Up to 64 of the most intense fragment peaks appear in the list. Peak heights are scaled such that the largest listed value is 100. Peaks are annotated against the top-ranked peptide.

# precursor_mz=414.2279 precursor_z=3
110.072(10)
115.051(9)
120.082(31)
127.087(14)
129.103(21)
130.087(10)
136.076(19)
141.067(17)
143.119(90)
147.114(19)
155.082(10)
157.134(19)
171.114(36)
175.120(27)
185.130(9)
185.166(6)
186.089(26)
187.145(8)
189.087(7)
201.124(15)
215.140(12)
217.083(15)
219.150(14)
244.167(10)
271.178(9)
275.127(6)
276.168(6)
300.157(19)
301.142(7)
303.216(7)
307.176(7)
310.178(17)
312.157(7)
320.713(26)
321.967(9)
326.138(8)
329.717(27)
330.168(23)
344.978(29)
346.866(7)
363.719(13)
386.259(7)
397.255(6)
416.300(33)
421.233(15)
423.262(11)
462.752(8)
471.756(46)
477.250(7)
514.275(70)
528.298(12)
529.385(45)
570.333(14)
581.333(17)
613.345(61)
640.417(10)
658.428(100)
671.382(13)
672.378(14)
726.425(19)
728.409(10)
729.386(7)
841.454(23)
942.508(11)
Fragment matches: immonium H at 110.072, b2 at 115.051, y1 at 175.120, b3 at 186.089, y2 at 276.168, y5²⁺ at 307.176, internal LTD-H2O at 312.157, internal LTD at 330.168, y6²⁺ at 363.719, y7²⁺ at 421.233, y8-H2O²⁺ at 462.752, y8²⁺ at 471.756, y4 at 514.275, y9²⁺ at 528.298, y5 at 613.345, y6 at 726.425, y7 at 841.454, y8 at 942.508
Top hit: GGALTDIVTHTR
Probability correct: 99%
Modified residues: none
Calculated monoisotopic mass: 1239.6571 Da
Precursor mass error: +3.8 ppm
Matched intensity: 32%
Order taken from the database: T9-H10

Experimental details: Organism: Homo sapiens. The spectra were recorded with HCD fragmentation.